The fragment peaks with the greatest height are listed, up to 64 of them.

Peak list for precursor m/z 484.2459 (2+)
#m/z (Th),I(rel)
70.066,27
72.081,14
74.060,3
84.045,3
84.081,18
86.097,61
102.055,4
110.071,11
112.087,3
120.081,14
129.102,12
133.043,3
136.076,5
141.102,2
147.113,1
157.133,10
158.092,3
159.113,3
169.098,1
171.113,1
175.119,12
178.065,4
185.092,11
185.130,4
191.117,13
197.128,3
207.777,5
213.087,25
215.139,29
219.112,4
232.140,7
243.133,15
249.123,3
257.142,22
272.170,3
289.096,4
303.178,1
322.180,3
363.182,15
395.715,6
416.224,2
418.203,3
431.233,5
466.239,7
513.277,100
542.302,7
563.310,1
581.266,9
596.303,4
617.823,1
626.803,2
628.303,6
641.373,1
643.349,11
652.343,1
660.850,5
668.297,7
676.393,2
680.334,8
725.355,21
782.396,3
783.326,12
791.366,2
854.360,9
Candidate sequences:
1. IEPDPGSPR (99%)
Elemental formula: C41H66N12O15; Calculated monoisotopic mass: 966.4771 Da; Backbone bonds with an ion: 6 of 8; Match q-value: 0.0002; Protein match: Sensory transduction protein RegX3 (RAM_02365, A0A9R0NQX1); Position in protein: 207-215; Species: Amycolatopsis mediterranei; Neutral mass: 966.477 Da; Order taken from the database: I1-E2, G6-S7
Assignments:
70.066  imm. P
84.045  imm. E-18
86.097  imm. L/I
102.055  imm. E
112.087  imm. R-17
158.092  y1-17
175.119  y1
185.092  internal SP
213.087  internal PD
215.139  a2
243.133  b2
257.142  y5^2
272.170  y2
363.182  y7^2
416.224  y4
513.277  y5
628.303  y6
725.355  y7
Further peaks fit a co-eluting peptide: IADSYGGER (2+), giving b2 185.130, y4 418.203, y5 581.266, y6 668.297, y7 783.326, y8 854.360

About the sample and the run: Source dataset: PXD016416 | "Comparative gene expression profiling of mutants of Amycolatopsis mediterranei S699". Sampled organism(s): Amycolatopsis mediterranei S699. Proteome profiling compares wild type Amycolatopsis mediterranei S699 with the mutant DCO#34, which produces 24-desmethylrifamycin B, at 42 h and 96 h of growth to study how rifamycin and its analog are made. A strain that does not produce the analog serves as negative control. Conditions of this sample: material: cells. Digestion was done with trypsin. These spectra were measured on Q Exactive.